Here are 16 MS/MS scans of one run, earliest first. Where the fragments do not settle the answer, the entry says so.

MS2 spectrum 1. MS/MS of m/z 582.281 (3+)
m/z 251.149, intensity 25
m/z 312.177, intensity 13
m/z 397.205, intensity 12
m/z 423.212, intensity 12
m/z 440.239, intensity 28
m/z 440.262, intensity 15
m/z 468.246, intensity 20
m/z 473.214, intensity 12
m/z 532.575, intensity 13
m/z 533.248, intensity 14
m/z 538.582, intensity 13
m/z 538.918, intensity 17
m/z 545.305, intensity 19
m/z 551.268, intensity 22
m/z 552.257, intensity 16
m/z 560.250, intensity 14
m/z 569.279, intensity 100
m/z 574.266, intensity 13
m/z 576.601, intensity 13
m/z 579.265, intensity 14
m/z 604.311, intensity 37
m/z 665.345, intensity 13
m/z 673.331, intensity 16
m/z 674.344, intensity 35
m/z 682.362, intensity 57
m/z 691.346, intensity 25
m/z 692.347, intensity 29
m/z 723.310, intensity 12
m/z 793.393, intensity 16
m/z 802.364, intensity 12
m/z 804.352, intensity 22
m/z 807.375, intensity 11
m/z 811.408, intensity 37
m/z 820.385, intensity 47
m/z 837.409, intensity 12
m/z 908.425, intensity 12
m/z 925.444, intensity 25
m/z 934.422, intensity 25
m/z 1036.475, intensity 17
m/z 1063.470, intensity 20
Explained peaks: 251.149 = b2, 312.177 = y2, 397.205 = y6-H2O²⁺, 423.212 = y3-NH3, 440.239 = y3, 551.268 = y4-H2O, 552.257 = y4-NH3, 569.279 = y4, 576.601 = prec-NH3³⁺, 604.311 = b5, 665.345 = y5-NH3, 673.331 = b6-H2O, 682.362 = y5, 691.346 = b6, 793.393 = y6-H2O, 802.364 = b7-H2O, 807.375 = y13-H2O²⁺, 811.408 = y6, 820.385 = b7, 908.425 = y7-NH3, 925.444 = y7, 934.422 = b8, 1036.475 = y8-H2O, 1063.470 = b9
Leading candidate: IHE[-18.0106]LESENELEQHR
Chance of being right: 40%
Lower-ranked matches: IHELE[-18.0106]SENELEQHR (35%); IHELES[-18.0106]ENELEQHR (5%); none of these (20%)

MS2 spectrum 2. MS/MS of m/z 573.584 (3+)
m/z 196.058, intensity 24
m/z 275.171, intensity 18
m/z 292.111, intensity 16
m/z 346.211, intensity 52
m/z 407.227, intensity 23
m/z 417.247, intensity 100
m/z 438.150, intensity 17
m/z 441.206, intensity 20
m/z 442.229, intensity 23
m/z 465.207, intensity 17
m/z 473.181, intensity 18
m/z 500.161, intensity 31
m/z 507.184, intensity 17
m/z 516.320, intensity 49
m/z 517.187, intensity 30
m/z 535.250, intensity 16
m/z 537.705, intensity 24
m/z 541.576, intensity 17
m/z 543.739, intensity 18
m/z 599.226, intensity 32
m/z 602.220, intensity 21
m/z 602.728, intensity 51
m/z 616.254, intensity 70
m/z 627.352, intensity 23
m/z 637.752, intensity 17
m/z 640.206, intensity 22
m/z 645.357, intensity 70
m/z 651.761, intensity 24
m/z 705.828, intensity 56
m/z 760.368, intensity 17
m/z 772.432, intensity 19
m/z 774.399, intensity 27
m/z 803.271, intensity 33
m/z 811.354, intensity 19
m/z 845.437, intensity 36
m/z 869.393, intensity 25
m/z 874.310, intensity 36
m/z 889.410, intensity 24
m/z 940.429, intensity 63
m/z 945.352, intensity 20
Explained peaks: -
Leading candidate: unknown

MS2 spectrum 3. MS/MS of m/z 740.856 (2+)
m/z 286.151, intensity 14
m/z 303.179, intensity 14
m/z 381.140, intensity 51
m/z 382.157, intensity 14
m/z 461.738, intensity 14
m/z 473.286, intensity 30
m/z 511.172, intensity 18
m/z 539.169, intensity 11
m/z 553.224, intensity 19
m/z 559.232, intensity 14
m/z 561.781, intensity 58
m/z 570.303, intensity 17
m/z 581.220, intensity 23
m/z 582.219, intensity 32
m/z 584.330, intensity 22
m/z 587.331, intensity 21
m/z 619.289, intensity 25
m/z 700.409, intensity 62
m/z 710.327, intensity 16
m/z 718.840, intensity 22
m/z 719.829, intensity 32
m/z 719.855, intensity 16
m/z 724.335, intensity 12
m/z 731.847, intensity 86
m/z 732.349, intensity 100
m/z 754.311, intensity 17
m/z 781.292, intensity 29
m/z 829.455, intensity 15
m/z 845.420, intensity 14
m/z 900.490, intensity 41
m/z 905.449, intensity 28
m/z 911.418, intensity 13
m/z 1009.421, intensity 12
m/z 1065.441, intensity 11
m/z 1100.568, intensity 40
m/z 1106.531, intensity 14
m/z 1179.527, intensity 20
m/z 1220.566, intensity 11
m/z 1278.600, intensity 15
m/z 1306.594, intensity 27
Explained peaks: 286.151 = y2-NH3, 303.179 = y2, 381.140 = b4, 473.286 = y4, 553.224 = a6, 570.303 = y5-NH3, 581.220 = b6, 587.331 = y5, 619.289 = y11²⁺, 700.409 = y6, 731.847 = prec-H2O²⁺, 732.349 = prec-NH3²⁺, 781.292 = b8, 829.455 = y7, 900.490 = y8, 1065.441 = b11, 1100.568 = y10, 1220.566 = y11-NH3, 1278.600 = a13, 1306.594 = b13
Leading candidate: AATDAEAELNGLQR + a sodium ion in place of a proton (+21.982 Da) (site open)
Chance of being right: 90%
Protein match: Tropomyosin (EDS130_LOCUS1051, A0A813N2Z0)

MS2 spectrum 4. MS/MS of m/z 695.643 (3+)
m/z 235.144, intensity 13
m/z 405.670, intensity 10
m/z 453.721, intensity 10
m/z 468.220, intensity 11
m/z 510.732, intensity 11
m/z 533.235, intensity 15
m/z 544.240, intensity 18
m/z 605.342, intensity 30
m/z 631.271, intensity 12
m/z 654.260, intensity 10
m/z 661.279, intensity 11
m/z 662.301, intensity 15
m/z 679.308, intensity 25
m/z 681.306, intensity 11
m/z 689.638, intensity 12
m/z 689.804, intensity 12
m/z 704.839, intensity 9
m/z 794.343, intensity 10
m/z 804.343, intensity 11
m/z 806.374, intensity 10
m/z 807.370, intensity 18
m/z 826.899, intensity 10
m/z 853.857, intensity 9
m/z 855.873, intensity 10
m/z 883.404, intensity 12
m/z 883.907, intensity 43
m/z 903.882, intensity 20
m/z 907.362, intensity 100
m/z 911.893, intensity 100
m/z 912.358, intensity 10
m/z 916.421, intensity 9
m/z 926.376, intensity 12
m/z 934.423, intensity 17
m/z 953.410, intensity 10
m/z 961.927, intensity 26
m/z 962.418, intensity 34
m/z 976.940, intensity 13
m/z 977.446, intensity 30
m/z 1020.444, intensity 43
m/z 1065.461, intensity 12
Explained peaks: 235.144 = a2, 405.670 = y7²⁺, 510.732 = y9²⁺, 533.235 = b9²⁺, 631.271 = y11-H2O²⁺, 661.279 = b6-NH3, 679.308 = y6, 689.638 = prec-H2O³⁺, 806.374 = b7, 907.362 = y8, 911.893 = y16²⁺, 916.421 = b8-H2O, 934.423 = b8, 1020.444 = y9, 1065.461 = b9
Leading candidate: YVDDKGQQMID[-18.0106]MEC[+57.0215]GSVK
Chance of being right: 35%
Lower-ranked matches: none of these (65%)

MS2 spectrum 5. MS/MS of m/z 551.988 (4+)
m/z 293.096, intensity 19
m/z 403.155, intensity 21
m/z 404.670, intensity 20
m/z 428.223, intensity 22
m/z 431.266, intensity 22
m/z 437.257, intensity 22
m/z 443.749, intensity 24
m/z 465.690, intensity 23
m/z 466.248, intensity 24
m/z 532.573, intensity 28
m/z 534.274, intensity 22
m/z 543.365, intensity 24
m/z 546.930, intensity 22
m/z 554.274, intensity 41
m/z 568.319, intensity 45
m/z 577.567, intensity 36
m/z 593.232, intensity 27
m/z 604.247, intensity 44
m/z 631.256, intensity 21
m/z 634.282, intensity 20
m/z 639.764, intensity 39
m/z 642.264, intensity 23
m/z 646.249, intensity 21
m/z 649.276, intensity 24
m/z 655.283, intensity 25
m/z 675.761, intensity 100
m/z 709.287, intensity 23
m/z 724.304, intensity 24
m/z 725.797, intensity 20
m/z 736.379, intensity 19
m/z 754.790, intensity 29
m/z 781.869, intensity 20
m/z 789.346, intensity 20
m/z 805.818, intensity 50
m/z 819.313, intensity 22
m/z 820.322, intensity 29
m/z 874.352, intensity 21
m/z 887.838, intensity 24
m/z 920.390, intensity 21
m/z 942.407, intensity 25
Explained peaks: 428.223 = y8²⁺, 431.266 = y4, 532.573 = y16³⁺, 568.319 = y5, 593.232 = b6-NH3, 649.276 = b7-H2O, 655.283 = y12²⁺, 725.797 = y14-NH3²⁺, 736.379 = y7-H2O, 789.346 = y16-H2O²⁺, 887.838 = b18²⁺
Leading candidate: GYGFGQGAGTLGMDTGEHLGNK with a calcium ion in place of two protons (+37.947 Da) (unlocalised)
Chance of being right: 40%
Lower-ranked matches: none of these (60%)

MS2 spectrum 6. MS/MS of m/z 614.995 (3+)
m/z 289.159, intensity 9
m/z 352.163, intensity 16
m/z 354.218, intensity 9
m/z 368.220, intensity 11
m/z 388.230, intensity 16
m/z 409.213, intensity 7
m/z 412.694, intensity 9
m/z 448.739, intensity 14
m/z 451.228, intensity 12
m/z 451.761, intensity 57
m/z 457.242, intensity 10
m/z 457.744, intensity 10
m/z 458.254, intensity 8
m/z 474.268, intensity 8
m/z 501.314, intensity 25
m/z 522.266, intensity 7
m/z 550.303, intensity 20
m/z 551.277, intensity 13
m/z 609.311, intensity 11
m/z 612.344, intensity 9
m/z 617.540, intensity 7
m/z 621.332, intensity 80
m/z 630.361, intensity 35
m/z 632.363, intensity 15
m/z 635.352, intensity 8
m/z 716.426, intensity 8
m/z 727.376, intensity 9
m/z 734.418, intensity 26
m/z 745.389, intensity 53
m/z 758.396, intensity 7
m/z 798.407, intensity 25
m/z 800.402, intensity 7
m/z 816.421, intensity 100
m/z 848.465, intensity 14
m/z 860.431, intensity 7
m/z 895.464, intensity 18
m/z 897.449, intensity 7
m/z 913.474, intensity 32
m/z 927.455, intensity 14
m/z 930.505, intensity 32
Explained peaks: 289.159 = y2, 352.163 = b3, 388.230 = y3, 451.228 = b4, 457.242 = y8²⁺, 457.744 = y8²⁺ M+1, 501.314 = y4, 550.303 = b5, 609.311 = prec-NH3³⁺, 612.344 = y5-H2O, 621.332 = b6, 630.361 = y5, 727.376 = y6-H2O, 734.418 = b7, 745.389 = y6, 798.407 = y7-H2O, 816.421 = y7, 895.464 = y8-H2O, 913.474 = y8, 930.505 = b9
Leading candidate: VDHVVALN[-17.0265]VPADEIVNR
Chance of being right: 45%
Lower-ranked matches: none of these (55%)

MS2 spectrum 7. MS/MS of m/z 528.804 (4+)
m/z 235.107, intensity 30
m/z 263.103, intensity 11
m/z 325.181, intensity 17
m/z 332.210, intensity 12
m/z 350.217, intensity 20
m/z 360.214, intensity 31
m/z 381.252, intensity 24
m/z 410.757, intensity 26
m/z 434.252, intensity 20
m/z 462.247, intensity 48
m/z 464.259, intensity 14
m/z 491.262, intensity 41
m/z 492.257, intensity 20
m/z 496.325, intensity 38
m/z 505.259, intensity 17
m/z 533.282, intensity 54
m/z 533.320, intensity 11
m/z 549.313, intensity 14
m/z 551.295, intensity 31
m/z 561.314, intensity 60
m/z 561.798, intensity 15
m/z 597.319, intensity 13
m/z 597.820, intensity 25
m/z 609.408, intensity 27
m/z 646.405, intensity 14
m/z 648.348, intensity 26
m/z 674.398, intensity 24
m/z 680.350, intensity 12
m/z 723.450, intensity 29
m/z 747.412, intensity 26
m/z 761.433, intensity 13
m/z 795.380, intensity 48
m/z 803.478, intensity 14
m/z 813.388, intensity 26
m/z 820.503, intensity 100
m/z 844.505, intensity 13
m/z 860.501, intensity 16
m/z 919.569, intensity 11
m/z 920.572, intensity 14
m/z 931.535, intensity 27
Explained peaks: -
Leading candidate: no reliable match

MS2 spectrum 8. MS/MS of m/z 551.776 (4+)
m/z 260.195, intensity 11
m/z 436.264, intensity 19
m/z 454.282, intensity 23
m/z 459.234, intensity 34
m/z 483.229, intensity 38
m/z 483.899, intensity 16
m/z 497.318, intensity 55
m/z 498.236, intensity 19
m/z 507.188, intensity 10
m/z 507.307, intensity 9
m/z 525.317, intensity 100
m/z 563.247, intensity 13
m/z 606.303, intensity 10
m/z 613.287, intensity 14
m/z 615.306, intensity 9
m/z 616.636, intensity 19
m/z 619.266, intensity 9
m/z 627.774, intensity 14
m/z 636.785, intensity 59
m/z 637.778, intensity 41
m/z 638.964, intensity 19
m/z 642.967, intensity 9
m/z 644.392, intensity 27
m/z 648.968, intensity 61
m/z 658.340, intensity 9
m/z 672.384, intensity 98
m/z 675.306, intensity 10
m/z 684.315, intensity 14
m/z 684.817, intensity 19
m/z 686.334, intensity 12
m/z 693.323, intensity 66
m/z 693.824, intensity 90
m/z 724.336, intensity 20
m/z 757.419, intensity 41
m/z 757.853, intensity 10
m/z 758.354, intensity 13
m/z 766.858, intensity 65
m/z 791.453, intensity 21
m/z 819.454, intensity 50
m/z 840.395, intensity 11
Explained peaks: 260.195 = y2, 436.264 = b4-H2O, 454.282 = b4, 497.318 = a5, 507.307 = b5-H2O, 525.317 = b5, 563.247 = y9²⁺, 613.287 = y15³⁺, 627.774 = y10-H2O²⁺, 636.785 = y10²⁺, 644.392 = a6, 648.968 = b16³⁺, 672.384 = b6, 684.315 = y11-H2O²⁺, 684.817 = y11-NH3²⁺, 693.323 = y11²⁺, 693.824 = y11²⁺ M+1, 724.336 = b12²⁺, 757.419 = y6, 757.853 = y12-H2O²⁺, 758.354 = y12-NH3²⁺, 766.858 = y12²⁺, 791.453 = a7, 819.454 = b7, 840.395 = y13²⁺
Leading candidate: RPLSAFFLFSQDERPDIK with a calcium ion in place of two protons (+37.947 Da); the site is not settled
Chance of being right: 90%

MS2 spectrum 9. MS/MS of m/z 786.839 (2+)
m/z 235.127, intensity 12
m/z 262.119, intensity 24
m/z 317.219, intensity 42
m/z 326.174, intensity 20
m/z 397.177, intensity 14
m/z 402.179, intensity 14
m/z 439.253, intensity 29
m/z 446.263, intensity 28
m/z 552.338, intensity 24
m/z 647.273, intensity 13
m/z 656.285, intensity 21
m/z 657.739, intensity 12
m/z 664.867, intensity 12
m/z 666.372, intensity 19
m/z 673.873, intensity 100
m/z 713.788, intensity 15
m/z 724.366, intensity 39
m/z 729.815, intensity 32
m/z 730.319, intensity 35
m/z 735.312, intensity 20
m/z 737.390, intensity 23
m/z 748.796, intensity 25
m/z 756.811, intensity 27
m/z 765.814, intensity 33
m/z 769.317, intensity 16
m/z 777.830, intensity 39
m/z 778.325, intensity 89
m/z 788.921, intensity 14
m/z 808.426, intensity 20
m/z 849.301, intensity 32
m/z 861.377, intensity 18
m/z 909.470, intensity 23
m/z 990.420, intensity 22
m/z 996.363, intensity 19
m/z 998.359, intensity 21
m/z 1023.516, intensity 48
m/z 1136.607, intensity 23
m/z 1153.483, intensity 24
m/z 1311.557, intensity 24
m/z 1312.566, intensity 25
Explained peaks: 262.119 = b2, 317.219 = y3, 402.179 = b4-H2O, 446.263 = y4, 647.273 = y11-H2O²⁺, 656.285 = y11²⁺, 724.366 = y6, 729.815 = y12²⁺, 730.319 = y12²⁺ M+1, 777.830 = prec-H2O²⁺, 778.325 = prec-NH3²⁺, 849.301 = b7, 861.377 = y7, 990.420 = y8, 996.363 = b8, 1153.483 = y9, 1311.557 = y11, 1312.566 = y11 M+1
Leading candidate: NFGTYEDFMEGLK with a sodium ion in place of a proton (+21.982 Da) (unlocalised)
Chance of being right: 90%

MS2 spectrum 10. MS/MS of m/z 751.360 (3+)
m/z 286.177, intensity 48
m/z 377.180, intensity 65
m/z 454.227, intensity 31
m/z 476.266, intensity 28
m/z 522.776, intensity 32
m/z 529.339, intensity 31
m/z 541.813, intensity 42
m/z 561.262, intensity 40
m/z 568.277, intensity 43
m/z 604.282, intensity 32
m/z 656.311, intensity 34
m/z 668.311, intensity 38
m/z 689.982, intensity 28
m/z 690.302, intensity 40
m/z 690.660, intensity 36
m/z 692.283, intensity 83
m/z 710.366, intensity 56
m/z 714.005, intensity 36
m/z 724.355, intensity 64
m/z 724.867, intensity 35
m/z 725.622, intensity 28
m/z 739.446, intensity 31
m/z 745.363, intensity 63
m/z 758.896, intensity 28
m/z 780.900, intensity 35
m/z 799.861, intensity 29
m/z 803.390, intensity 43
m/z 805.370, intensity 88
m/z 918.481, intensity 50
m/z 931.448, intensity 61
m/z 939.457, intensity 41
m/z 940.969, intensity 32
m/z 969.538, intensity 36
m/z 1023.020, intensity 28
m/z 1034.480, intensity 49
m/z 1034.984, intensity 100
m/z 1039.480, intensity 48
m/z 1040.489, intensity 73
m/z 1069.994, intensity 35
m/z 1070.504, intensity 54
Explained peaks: 286.177 = b3, 377.180 = y3, 656.311 = y17³⁺, 692.283 = y6, 745.363 = prec-H2O³⁺, 805.370 = y7, 1034.480 = y18²⁺, 1034.984 = y18²⁺ M+1, 1069.994 = y19²⁺, 1070.504 = y19²⁺ M+1
Leading candidate: IATLEQQLAEAQLIAEDSDR plus a calcium ion in place of two protons (+37.947 Da), site not determined
Chance of being right: 40%
Lower-ranked matches: none of these (60%)

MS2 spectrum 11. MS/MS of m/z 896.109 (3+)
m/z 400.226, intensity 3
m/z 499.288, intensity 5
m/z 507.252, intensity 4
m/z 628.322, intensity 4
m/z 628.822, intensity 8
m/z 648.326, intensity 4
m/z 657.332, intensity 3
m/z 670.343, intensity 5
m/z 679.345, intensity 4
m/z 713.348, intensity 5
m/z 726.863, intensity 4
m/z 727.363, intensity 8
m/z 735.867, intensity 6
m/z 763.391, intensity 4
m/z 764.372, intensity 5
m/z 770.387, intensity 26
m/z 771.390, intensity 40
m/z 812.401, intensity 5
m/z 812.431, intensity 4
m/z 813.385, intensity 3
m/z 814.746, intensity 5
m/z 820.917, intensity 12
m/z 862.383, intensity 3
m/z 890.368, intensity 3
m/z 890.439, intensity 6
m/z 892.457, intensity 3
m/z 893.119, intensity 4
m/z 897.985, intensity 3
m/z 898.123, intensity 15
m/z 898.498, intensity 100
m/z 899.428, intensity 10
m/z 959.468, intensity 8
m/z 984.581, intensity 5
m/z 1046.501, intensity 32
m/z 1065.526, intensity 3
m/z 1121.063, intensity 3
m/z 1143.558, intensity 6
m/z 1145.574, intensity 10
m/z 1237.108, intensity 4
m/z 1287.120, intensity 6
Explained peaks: -
Leading candidate: unassigned

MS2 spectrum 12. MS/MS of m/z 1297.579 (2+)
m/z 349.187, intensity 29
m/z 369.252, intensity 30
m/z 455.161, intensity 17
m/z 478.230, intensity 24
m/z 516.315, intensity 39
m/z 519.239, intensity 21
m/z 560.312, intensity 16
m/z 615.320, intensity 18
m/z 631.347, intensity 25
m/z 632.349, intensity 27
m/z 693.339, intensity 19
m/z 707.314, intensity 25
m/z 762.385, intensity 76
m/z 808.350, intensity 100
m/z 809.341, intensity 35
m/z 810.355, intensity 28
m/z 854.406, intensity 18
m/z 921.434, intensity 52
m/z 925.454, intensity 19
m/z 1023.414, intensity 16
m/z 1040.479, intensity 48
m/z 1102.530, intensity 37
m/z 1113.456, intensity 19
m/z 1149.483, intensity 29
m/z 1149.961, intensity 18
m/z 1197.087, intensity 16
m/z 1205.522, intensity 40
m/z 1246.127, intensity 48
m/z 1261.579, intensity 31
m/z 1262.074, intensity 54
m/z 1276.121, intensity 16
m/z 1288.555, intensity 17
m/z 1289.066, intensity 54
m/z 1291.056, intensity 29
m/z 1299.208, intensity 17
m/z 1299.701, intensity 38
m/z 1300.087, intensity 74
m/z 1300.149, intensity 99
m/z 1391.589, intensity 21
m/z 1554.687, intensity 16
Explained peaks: 349.187 = y3, 369.252 = b4, 478.230 = y4, 516.315 = b5, 631.347 = b6, 762.385 = b7, 808.350 = y7, 921.434 = y8, 925.454 = b8, 1040.479 = b9, 1113.456 = y19²⁺, 1205.522 = y21²⁺, 1288.555 = prec-H2O²⁺, 1289.066 = prec-NH3²⁺, 1391.589 = y13, 1554.687 = y14
Leading candidate: LALAFDMYDYN[-17.0265]NTGTIDTNEMAK
Chance of being right: 35%
Lower-ranked matches: LALAFDMYDYNN[-17.0265]TGTIDTNEMAK (35%); none of these (30%)

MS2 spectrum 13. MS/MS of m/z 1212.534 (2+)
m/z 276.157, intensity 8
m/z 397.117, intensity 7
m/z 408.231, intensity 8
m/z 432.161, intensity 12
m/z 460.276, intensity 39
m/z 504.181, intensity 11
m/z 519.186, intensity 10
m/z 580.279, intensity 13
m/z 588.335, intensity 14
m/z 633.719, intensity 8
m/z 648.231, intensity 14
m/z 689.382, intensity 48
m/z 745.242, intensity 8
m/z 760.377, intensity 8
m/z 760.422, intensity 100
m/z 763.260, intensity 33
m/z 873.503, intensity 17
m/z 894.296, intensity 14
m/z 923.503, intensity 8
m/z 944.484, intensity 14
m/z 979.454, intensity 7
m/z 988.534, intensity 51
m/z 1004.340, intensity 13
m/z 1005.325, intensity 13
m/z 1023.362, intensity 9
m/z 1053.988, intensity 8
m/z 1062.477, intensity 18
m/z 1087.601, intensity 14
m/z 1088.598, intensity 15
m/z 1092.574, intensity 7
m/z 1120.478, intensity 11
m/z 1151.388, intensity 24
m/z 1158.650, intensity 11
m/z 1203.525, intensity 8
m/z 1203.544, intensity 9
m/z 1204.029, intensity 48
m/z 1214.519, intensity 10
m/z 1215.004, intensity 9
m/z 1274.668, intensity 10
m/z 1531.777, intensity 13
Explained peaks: 276.157 = y2, 432.161 = b4, 460.276 = y4, 519.186 = b5, 588.335 = y5, 648.231 = b6, 689.382 = y6, 745.242 = b7-H2O, 760.422 = y7, 763.260 = b7, 873.503 = y8, 894.296 = b8, 988.534 = y9, 1004.340 = b9-H2O, 1005.325 = b9-NH3, 1062.477 = y19²⁺, 1087.601 = y10, 1088.598 = y10 M+1, 1151.388 = b10, 1158.650 = y11, 1203.525 = prec-H2O²⁺, 1204.029 = prec-NH3²⁺
Leading candidate: NADMSEDMQQ[+0.9840]DAVDIATQALEK
Chance of being right: 45%
Lower-ranked matches: NADMSEDMQ[+0.9840]QDAVDIATQALEK (25%); NADMSEDMQQDAVDIATQALEK picked at isotope +1 (20%)

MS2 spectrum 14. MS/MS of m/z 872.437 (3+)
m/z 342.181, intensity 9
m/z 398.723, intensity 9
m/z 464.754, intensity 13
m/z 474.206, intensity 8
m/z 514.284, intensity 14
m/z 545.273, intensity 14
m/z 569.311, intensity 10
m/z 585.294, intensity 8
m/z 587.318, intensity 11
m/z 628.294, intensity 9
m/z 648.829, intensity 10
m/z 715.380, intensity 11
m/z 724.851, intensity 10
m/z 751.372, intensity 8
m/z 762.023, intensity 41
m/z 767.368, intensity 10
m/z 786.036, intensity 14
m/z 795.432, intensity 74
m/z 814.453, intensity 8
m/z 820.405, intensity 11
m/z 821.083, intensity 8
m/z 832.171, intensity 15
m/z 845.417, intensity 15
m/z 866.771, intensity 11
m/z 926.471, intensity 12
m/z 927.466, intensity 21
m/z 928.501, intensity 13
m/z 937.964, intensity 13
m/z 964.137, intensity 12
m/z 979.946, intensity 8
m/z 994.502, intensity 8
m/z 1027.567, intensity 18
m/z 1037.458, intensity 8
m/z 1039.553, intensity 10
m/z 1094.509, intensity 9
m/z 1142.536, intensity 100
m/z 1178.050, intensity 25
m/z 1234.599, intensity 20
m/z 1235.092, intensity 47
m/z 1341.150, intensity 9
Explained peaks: 585.294 = y4, 628.294 = b6, 648.829 = y10²⁺, 795.432 = y6, 820.405 = y20³⁺, 866.771 = prec-NH3³⁺, 926.471 = y7, 937.964 = y15²⁺, 994.502 = y16²⁺, 1039.553 = y8
Leading candidate: GVDLDQLLDLNTEQLMPLLHC[+57.0215]R with a sodium ion in place of a proton (+21.982 Da) (unlocalised)
Chance of being right: 35%
Lower-ranked matches: GVDLDQLLDLNTEQLMPLIHC[+57.0215]R with a sodium ion in place of a proton (+21.982 Da) (unlocalised) (5%); none of these (60%)

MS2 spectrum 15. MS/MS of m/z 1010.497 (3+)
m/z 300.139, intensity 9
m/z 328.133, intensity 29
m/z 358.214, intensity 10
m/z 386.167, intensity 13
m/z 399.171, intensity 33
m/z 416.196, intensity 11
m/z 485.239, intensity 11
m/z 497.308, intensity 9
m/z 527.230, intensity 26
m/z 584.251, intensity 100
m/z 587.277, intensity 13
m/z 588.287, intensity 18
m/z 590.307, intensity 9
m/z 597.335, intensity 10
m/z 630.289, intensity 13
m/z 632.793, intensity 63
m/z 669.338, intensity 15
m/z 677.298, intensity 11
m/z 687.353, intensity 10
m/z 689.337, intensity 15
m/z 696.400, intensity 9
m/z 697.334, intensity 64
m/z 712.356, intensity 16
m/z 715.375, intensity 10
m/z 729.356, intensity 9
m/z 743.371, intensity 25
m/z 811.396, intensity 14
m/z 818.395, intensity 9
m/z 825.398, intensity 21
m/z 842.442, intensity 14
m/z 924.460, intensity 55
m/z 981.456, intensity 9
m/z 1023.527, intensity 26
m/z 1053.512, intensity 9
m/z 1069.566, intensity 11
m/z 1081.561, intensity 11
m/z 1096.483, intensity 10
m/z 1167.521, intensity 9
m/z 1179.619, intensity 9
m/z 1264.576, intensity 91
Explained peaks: 300.139 = a3, 328.133 = b3, 358.214 = int PFI, 386.167 = int GVND, 399.171 = b4, 527.230 = b5, 584.251 = b6, 588.287 = y4, 632.793 = y10²⁺, 677.298 = int PADYMV, 687.353 = y5, 689.337 = y11²⁺, 811.396 = y13²⁺, 818.395 = y6, 924.460 = b9, 981.456 = y7, 1023.527 = b10, 1053.512 = y18²⁺, 1096.483 = y8, 1167.521 = y9, 1179.619 = b12, 1264.576 = y10
Leading candidate: C[+39.9949]ALAQGVQIVGVNDPFIPADYMVYMFK
Chance of being right: 70%
Lower-ranked matches: none of these (30%)

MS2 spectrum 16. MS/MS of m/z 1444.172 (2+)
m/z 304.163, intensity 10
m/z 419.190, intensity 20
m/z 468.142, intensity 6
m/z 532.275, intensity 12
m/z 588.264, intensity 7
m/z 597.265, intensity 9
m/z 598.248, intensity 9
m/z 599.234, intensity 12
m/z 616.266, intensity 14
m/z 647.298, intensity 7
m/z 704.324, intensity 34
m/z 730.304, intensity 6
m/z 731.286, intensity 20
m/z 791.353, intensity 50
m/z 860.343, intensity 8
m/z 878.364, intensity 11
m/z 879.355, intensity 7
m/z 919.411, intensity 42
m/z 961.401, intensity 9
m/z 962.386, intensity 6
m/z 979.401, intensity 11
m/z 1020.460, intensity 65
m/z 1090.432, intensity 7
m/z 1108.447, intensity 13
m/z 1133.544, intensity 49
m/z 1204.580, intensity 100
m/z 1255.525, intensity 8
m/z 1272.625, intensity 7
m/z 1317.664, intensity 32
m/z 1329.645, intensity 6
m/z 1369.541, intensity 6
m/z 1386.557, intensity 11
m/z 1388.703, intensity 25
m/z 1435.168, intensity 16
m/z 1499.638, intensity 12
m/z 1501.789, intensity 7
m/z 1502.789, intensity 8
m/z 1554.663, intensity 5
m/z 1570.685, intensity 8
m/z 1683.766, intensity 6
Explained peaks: 304.163 = y2, 419.190 = y3, 532.275 = y4, 588.264 = a6, 598.248 = b6-H2O, 599.234 = b6-NH3, 616.266 = b6, 647.298 = y5, 704.324 = y6, 731.286 = b7, 791.353 = y7, 860.343 = b8-H2O, 878.364 = b8, 919.411 = y8, 961.401 = b9-H2O, 962.386 = b9-NH3, 979.401 = b9, 1020.460 = y9, 1090.432 = b10-H2O, 1108.447 = b10, 1133.544 = y10, 1204.580 = y11, 1255.525 = b11, 1317.664 = y12, 1329.645 = y24²⁺, 1369.541 = b12-NH3, 1386.557 = b12, 1388.703 = y13, 1435.168 = prec-H2O²⁺, 1499.638 = b13, 1501.789 = y14, 1502.789 = y14 M+1, 1570.685 = b14, 1683.766 = b15
Leading candidate: DNN[+0.9840]GTIDFTEFMLAIALTQSGDLDER
Chance of being right: 85%
Lower-ranked matches: DN[+0.9840]NGTIDFTEFMLAIALTQSGDLDER (10%)
Bonds covered: 20 of 25

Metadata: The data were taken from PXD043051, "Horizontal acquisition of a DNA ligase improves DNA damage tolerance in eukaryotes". Organism of origin: Adineta vaga. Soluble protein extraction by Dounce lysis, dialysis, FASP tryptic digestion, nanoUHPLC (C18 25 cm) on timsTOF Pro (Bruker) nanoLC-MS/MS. Experimental condition: material: whole animal soluble protein extract. Digestion: trypsin. Tandem mass spectra were obtained on timsTOF Pro.